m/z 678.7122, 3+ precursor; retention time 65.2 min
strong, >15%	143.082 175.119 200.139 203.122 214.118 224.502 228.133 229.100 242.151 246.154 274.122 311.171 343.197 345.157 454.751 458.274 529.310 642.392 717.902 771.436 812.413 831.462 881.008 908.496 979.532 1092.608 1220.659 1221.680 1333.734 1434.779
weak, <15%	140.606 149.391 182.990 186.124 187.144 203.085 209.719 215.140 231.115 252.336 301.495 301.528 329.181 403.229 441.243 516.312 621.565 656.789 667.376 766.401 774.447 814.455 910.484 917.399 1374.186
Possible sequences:
- AAMVNLTLQLAHELAPSVR | 99%
Molecular formula: C89H152N26O26S
Calculated monoisotopic mass: 2033.1092 Da
Mass error: +2.7 ppm
Cleavages seen: 15 of 18
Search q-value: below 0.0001
From protein: SDR family oxidoreductase (OGH68_05385, A0ABY6I1U5)
Residues: 168-186
Species: Streptomyces peucetius
Residues whose order the peaks leave open: P16-V18
Fragment ions: b_2 = 143.082, y_1 = 175.119, int. VN-CO = 186.124, int. LT-CO = 187.144, int. NL-CO = 200.139, int. AM = 203.085, int. MV-CO = 203.122, int. VN = 214.118, int. LT = 215.140, int. NL = 228.133, int. MV = 231.115, int. LQ = 242.151, b_3 = 274.122, int. NLT-H2O = 311.171, int. NLT = 329.181, int. TLQ = 343.197, int. MVN = 345.157, y_4-NH3 = 441.243, y_8^2 = 454.751, y_4 = 458.274, y_5 = 529.310, y_6 = 642.392, y_12^2 = 667.376, y_13^2 = 717.902, y_7 = 771.436, y_14^2 = 774.447, b_8 = 814.455, y_15^2 = 831.462, y_16^2 = 881.008, y_8 = 908.496, y_9 = 979.532, y_10 = 1092.608, y_11 = 1220.659, y_12 = 1333.734, y_13 = 1434.779

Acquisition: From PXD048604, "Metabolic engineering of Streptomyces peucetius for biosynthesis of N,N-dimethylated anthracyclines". The origin of the sample is Streptomyces peucetius subsp. caesius. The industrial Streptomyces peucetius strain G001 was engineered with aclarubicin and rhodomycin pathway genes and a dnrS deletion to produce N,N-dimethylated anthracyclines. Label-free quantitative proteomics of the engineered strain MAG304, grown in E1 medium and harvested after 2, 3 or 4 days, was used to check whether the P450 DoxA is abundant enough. The peptides result from digestion with trypsin. For these measurements the instrument was Q Exactive HF and fragmentation was done by HCD.